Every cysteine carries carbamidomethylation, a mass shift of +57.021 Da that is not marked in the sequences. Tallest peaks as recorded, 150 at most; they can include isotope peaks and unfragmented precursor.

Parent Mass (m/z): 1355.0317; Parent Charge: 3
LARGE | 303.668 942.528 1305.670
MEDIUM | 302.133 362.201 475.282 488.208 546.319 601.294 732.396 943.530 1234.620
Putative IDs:
#1 TAEWIEGQITADLKGLSAEQVSSMVIAYEPIWAIGTGK (tentative)
Neutral mass: 4062.073 Da
Fragment annotation:
302.133 b3
362.201 y4
475.282 y5
488.208 b4
546.319 y6
601.294 b5
732.396 y7
942.528 y9
943.530 y9 13C
1305.670 y12

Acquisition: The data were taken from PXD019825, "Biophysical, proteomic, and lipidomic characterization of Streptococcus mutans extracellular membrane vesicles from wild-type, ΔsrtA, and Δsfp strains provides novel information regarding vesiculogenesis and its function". Source species: Streptococcus mutans serotype C. Conditions of this sample: material: cytoplasmic membrane; medium: Terleckyj defined medium; genotype: wild type. Digest: trypsin. Acquired on Q Exactive HF.